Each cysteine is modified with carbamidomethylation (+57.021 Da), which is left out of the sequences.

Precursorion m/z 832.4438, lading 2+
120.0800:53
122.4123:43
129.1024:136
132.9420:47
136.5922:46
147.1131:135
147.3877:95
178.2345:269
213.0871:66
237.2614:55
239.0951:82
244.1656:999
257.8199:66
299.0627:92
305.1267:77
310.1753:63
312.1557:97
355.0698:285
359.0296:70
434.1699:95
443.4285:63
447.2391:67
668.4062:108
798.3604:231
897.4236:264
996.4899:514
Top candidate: [Carbamyl]-NFEVHQVVPDVIPK
Chance of being right: 85%
Also possible: anything else [15%]
Modified residues: carbamylation on the N-terminus | Molecular formula: C76H118N20O22 | Mass error: +0.1 ppm | Backbone bonds with an ion: 7 of 13 | Organism: Trichoplusia ni | Stretches of unproven order: N1-F2, V4-Q6, P9-I12
Peak identities:
120.0800:53 "immonium F"
122.4123:43 "n/a"
129.1024:136 "y1-H2O"
132.9420:47 "n/a"
136.5922:46 "n/a"
147.1131:135 "y1"
147.3877:95 "n/a"
178.2345:269 "n/a"
213.0871:66 "PD internal"
237.2614:55 "n/a"
239.0951:82 "n/a"
244.1656:999 "y2"
257.8199:66 "n/a"
299.0627:92 "n/a"
305.1267:77 "b2"
310.1753:63 "n/a"
312.1557:97 "VPD internal"
355.0698:285 "n/a"
359.0296:70 "n/a"
434.1699:95 "b3"
443.4285:63 "n/a"
447.2391:67 "n/a"
668.4062:108 "y6"
798.3604:231 "b6"
897.4236:264 "b7"
996.4899:514 "b8"

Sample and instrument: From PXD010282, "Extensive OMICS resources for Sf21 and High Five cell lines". The study's record names Spodoptera frugiperda and Trichoplusia ni. Experimental condition: strain: High Five; material: cells; extract: tryptic peptides, high pH reversed-phase prefractionated; method: MaxQuant Andromeda peak list, HCD FTMS. Digestion was done with trypsin. Fragment m/z values are singly charged equivalents where a charge could be assigned, and as recorded otherwise.